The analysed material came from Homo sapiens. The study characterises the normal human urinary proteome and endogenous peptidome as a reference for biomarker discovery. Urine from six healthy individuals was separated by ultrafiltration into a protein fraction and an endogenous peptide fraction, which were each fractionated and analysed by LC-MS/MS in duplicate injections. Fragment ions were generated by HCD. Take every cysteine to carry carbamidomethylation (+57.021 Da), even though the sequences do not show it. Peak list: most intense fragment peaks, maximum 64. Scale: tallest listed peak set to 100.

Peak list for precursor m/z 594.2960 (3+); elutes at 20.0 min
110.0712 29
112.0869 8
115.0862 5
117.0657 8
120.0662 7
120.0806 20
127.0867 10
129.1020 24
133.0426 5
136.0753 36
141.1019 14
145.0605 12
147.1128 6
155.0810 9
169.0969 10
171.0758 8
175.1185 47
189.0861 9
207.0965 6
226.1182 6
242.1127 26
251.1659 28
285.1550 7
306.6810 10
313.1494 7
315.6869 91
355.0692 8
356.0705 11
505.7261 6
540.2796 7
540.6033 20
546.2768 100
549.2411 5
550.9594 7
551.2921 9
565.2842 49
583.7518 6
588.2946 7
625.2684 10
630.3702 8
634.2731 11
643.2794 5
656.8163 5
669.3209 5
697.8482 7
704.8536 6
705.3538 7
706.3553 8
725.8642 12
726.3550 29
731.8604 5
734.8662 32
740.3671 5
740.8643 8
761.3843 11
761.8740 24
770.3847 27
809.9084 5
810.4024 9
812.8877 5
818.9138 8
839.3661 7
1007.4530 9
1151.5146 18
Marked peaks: 175.1185 = y1, 251.1659 = y4++, 630.3702 = y5, 315.6869 = y5++, 706.3553 = y11++, 734.8662 = y12++, 770.3847 = y13++, 818.9138 = y14++, 546.2768 = y14+++, 565.2842 = y15+++, 145.0605 = b2, 242.1127 = b3, 313.1494 = b4, 1151.5146 = b11, 306.6810 = y5-H2O++, 697.8482 = y11-NH3++, 725.8642 = y12-H2O++, 726.3550 = y12-NH3++, 761.3843 = y13-H2O++, 761.8740 = y13-NH3++, 809.9084 = y14-H2O++, 810.4024 = y14-NH3++, 117.0657 = a2, 285.1550 = a4, 588.2946 = prec-H2O+++, 127.0867 = internal GP-CO, 141.1019 = internal PA-CO, 155.0810 = internal GP, 169.0969 = internal PA, 226.1182 = internal GPA, 112.0869 = imm. R-NH3, 136.0753 = imm. Y
Top candidate: SGPAGSYRPYDEGLRR (0.90)
Modifications: none
Theoretical neutral mass: 1779.8652 Da
Precursor mass error: +0.5 ppm
Explained intensity: 71%
Taxon: Homo sapiens
Residues the ladder does not order: S6-D11, G13-R15